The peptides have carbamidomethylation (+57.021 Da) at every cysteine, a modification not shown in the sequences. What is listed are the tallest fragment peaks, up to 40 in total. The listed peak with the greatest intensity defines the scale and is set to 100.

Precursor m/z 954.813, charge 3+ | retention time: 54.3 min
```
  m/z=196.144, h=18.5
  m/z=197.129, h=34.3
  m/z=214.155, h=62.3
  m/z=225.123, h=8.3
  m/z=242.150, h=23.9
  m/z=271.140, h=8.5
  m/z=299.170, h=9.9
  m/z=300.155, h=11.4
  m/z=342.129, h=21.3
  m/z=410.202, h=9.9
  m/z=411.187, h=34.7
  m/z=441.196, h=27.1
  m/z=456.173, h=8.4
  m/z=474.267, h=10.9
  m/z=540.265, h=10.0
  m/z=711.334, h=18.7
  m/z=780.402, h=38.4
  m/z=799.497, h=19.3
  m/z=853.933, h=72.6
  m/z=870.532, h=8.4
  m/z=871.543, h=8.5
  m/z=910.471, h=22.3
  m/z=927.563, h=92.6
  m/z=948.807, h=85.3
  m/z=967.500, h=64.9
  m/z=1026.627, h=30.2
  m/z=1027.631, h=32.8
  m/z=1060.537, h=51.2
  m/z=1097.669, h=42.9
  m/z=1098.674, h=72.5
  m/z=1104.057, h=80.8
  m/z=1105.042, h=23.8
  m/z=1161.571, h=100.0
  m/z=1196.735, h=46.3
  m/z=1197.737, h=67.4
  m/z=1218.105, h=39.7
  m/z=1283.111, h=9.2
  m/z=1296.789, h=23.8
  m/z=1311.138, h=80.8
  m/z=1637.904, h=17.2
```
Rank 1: QLGELDSWNLFGYNANRPAIELADR (confidence 0.90)
Formula: C127H192N36O40; Share of listed intensity explained: 56%; Backbone bonds with an ion: 11 of 24; Protein: Adenosylmethionine-8-amino-7-oxononanoate transaminase (RAM_40360, A0A9R0UCZ0); Position in protein: 66-90; Observed mass: 2861.417 Da
Matched peaks: 474.267 -> y(4), 780.402 -> y(14) 2+, 853.933 -> y(15) 2+, 910.471 -> y(16) 2+, 967.500 -> y(17) 2+, 1060.537 -> y(18) 2+, 1104.057 -> y(19) 2+, 1161.571 -> y(20) 2+, 1218.105 -> y(21) 2+, 1311.138 -> y(23) 2+, 242.150 -> b(2), 299.170 -> b(3), 225.123 -> b(2)-NH3, 410.202 -> b(4)-H2O, 411.187 -> b(4)-NH3, 214.155 -> a(2), 948.807 -> parent-H2O 3+, 300.155 -> internal LGE

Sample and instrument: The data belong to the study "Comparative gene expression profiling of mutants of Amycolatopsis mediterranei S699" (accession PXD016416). Source species: Amycolatopsis mediterranei S699. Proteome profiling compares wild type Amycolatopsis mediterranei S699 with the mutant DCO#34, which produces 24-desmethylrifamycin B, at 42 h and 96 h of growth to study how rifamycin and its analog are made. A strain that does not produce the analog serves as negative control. Sample conditions: material: cells. The proteins were cleaved with trypsin. Source instrument: Q Exactive.